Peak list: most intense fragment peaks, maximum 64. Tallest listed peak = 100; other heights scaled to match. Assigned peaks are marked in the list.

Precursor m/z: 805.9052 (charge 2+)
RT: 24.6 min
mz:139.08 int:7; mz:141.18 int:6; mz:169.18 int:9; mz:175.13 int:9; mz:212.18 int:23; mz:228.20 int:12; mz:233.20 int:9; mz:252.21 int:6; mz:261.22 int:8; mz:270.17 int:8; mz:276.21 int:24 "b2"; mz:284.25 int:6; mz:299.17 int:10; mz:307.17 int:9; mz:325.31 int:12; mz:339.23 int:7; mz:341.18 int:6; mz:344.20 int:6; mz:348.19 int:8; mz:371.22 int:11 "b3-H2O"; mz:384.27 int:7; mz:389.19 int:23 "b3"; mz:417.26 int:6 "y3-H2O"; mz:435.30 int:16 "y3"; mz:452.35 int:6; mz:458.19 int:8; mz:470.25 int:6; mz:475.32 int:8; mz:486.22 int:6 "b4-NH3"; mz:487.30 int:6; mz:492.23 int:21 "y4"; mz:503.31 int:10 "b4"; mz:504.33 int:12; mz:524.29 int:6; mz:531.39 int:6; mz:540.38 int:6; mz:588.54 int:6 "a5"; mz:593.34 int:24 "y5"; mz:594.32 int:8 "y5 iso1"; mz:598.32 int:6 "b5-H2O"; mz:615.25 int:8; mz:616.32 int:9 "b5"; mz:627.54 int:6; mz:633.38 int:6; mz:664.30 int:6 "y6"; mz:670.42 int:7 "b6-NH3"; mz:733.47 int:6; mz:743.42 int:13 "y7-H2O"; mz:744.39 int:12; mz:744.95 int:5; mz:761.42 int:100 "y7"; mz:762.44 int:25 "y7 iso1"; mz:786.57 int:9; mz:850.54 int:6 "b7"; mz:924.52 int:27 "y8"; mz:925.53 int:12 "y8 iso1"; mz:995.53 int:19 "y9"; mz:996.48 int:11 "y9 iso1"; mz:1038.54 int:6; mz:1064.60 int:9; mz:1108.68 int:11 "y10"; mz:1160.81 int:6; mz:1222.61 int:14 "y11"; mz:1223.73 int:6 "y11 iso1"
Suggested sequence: M(ox)KLNIAYPATGC(cam)QK
Confidence: 99%
Lower-ranked matches: none
Calculated monoisotopic mass: 1609.7956 Da
Precursor error: +0.1 ppm
Organism: Chlamydomonas reinhardtii
Precursor neutral mass: 1609.796 Da

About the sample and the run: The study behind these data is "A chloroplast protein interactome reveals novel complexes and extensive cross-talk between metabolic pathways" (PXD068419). Organism(s): Chlamydomonas reinhardtii. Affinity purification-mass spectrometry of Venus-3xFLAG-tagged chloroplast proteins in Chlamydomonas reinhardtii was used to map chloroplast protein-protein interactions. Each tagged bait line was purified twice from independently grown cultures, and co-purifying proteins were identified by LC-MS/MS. Recorded for this sample: material: cells; genotype: expressing Venus-3xFLAG-tagged chloroplast protein; treatment: anti-FLAG affinity purification; medium: TP medium, air bubbling, 150 umol photons m-2 s-1 light; extract: FLAG pull-down eluate, in-gel tryptic digest. The peptides come from proteins digested with trypsin. The peptides were measured on Orbitrap Fusion Lumos. Fragment m/z values are accurate only to about 0.5.